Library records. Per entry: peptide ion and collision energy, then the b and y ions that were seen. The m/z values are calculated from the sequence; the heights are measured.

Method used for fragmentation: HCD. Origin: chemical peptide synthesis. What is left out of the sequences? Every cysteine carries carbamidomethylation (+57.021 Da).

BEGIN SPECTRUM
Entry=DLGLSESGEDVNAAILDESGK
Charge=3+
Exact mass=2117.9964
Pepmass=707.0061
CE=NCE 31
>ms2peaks
(147.113, 100) y1
(204.134, 9) y2
(229.118, 31) b2
(286.140, 33) b3
(291.166, 19) y3
(399.224, 19) b4
(420.209, 6) y4
(452.243, 1) y9^2+
(486.256, 25) b5
(535.236, 33) y5
(648.320, 48) y6
(702.330, 7) b7
(709.344, 18) y14^2+
(761.404, 29) y7
(817.381, 4) y16^2+
(832.441, 29) y8
(903.478, 6) y9
(1003.421, 12) b10
(1017.521, 14) y10
(1102.490, 2) b11
(1116.589, 1) y11
(1417.681, 3) y14
END SPECTRUM

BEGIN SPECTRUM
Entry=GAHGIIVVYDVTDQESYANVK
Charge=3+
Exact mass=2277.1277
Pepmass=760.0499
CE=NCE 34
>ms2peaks
(129.066, 3) b2
(147.113, 26) y1
(246.181, 16) y2
(266.125, 9) b3
(323.146, 26) b4
(324.695, 4) b7^2+
(360.224, 25) y3
(374.229, 7) b8^2+
(431.261, 24) y4
(436.230, 44) b5
(455.761, 5) b9^2+
(513.274, 4) b10^2+
(549.314, 51) b6
(594.325, 16) y5
(613.332, 6) b12^2+
(648.383, 100) b7
(681.357, 49) y6
(747.451, 86) b8
(810.399, 35) y7
(910.515, 11) b9
(938.458, 24) y8
(1025.542, 62) b10
(1053.485, 40) y9
(1124.610, 12) b11
(1154.532, 66) y10
(1253.601, 10) y11
(1368.628, 5) y12
END SPECTRUM

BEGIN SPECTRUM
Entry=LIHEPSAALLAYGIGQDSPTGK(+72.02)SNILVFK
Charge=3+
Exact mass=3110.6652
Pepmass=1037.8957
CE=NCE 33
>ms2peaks
(147.113, 31) y1
(197.128, 3) y3^2+
(227.175, 7) b2
(247.142, 3) b4^2+
(294.181, 94) y2
(364.234, 30) b3
(393.250, 40) y3
(410.222, 10) b8^2+
(466.764, 24) b9^2+
(493.277, 55) b4
(506.334, 41) y4
(523.306, 25) b10^2+
(539.319, 2) y9^2+
(558.824, 12) b11^2+
(590.330, 2) b5
(619.418, 9) y5
(638.369, 27) y11^2+
(640.356, 2) b12^2+
(668.867, 3) b13^2+
(677.362, 4) b6
(681.885, 5) y12^2+
(733.461, 13) y6
(748.399, 14) b7
(819.436, 74) b8
(820.493, 35) y7
(831.938, 2) y15^2+
(888.481, 2) y16^2+
(916.991, 2) y17^2+
(932.520, 100) b9
(1020.609, 10) y8
(1045.604, 61) b10
(1077.630, 31) y9
(1116.641, 75) b11
(1178.678, 16) y10
(1275.731, 68) y11
(1279.704, 27) b12
(1336.726, 45) b13
(1362.763, 33) y12
(1449.810, 19) b14
(1477.790, 26) y13
(1506.832, 6) b15
(1605.848, 6) y14
(1634.890, 2) b16
(1662.870, 25) y15
(1749.917, 3) b17
(1775.954, 2) y16
(1832.975, 5) y17
(1836.949, 3) b18
END SPECTRUM

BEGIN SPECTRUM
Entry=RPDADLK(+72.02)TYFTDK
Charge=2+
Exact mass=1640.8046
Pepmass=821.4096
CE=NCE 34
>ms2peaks
(147.113, 71) y1
(254.161, 36) b2
(262.140, 90) y2
(363.187, 98) y3
(369.188, 65) b3
(434.730, 20) b7^2+
(440.225, 10) b4
(485.254, 37) b8^2+
(510.256, 65) y4
(544.287, 4) y8^2+
(555.252, 77) b5
(566.785, 6) b9^2+
(668.336, 34) b6
(673.319, 34) y5
(690.843, 5) b11^2+
(743.359, 3) y12^2+
(774.367, 30) y6
(868.452, 70) b7
(969.500, 78) b8
(974.483, 9) y7
(1087.567, 26) y8
(1132.563, 100) b9
(1202.594, 2) y9
(1273.631, 24) y10
(1279.632, 59) b10
(1380.679, 27) b11
(1388.658, 11) y11
(1485.711, 12) y12
(1495.706, 62) b12
END SPECTRUM

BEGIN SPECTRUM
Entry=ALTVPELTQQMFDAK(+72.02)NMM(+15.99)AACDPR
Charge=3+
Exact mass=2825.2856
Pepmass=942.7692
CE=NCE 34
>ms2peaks
(175.119, 13) y1
(185.128, 14) b2
(272.172, 100) y2
(286.176, 23) b3
(387.199, 5) y3
END SPECTRUM

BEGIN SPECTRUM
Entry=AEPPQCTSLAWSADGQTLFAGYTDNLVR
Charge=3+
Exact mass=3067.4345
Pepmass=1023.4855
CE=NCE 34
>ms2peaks
(175.119, 35) y1
(201.087, 6) b2
(274.187, 9) y2
(298.140, 4) b3
(387.271, 5) y3
(501.314, 45) y4
(523.251, 4) b5
(616.341, 16) y5
(683.282, 3) b6
(717.389, 22) y6
(835.413, 3) y15^2+
(871.361, 3) b8
(880.452, 25) y7
(937.474, 100) y8
(984.445, 15) b9
(1007.487, 3) y18^2+
(1008.511, 86) y9
(1055.483, 26) b10
(1155.579, 92) y10
(1241.562, 14) b11
(1268.663, 26) y11
(1328.594, 4) b12
(1369.711, 22) y12
(1554.791, 6) y14
END SPECTRUM

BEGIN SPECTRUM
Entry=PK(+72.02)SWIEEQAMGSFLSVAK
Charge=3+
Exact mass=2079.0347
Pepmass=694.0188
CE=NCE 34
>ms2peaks
(147.113, 27) y1
(218.150, 19) y2
(298.176, 41) b2
(317.218, 18) y3
(385.208, 24) b3
(404.250, 33) y4
(407.211, 19) b6^2+
(471.732, 17) b7^2+
(517.334, 18) y5
(535.761, 11) b8^2+
(571.280, 62) b9^2+
(571.287, 62) b4
(664.403, 12) y6
(684.372, 72) b5
(751.435, 39) y7
(808.456, 100) y8
(813.414, 77) b6
(848.424, 12) y15^2+
(939.497, 57) y9
(942.457, 27) b7
(1010.534, 44) y10
END SPECTRUM

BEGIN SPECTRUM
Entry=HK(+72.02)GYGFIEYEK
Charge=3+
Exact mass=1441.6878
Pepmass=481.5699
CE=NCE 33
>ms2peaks
(147.113, 64) y1
(276.155, 36) y2
(279.637, 4) b4^2+
(338.182, 61) b2
(341.176, 4) y5^2+
(395.204, 21) b3
(439.219, 57) y3
(558.267, 21) b4
(568.261, 78) y4
(615.289, 100) b5
(681.345, 56) y5
(762.357, 79) b6
(828.414, 5) y6
(885.435, 4) y7
END SPECTRUM

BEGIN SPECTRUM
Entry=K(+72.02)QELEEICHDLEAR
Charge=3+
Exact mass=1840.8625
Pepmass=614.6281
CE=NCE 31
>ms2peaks
(175.119, 27) y1
(246.156, 100) y2
(329.182, 81) b2
(370.688, 11) y6^2+
(375.199, 4) y3
(458.225, 19) b3
(488.283, 26) y4
(551.758, 1) b8^2+
(571.309, 8) b4
(571.767, 8) y9^2+
(603.310, 50) y5
(829.394, 5) b6
(834.383, 12) b13^2+
(1013.483, 1) y8
(1271.568, 1) y10
END SPECTRUM

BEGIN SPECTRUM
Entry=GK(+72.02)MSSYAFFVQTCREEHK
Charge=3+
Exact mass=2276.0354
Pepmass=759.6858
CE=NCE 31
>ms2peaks
(147.113, 16) y1
(207.111, 1) y3^2+
(258.145, 100) b2
(284.172, 23) y2
(389.185, 19) b3
(944.418, 1) b8
(959.436, 5) y7
(1065.972, 3) b17^2+
END SPECTRUM

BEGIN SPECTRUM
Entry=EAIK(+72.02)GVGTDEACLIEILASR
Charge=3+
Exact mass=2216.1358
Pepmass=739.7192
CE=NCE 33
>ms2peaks
(175.119, 22) y1
(201.087, 4) b2
(262.151, 20) y2
(314.171, 3) b3
(333.188, 43) y3
(446.272, 43) y4
(472.240, 3) b9^2+
(559.356, 47) y5
(688.399, 96) y6
(801.483, 100) y7
(914.567, 29) y8
END SPECTRUM

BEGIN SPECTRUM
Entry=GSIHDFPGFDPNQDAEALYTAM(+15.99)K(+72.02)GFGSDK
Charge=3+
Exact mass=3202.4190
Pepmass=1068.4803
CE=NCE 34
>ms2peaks
(147.113, 25) y1
(258.145, 12) b3
(262.140, 13) y2
(349.172, 19) y3
(395.204, 17) b4
(406.190, 66) b8^2+
(406.193, 66) y4
(510.231, 60) b5
(553.262, 45) y5
(585.764, 7) b11^2+
(610.283, 99) y6
(657.299, 99) b6
(810.399, 70) y7
(899.887, 11) b17^2+
(956.429, 9) b18^2+
(957.435, 33) y8
(958.442, 58) b9
(960.438, 9) y17^2+
(1028.472, 59) y9
(1073.469, 100) b10
(1129.519, 79) y10
(1284.564, 19) b12
(1292.583, 84) y11
(1405.667, 23) y12
(1476.704, 20) y13
(1791.811, 9) y16
(1798.767, 10) b17
END SPECTRUM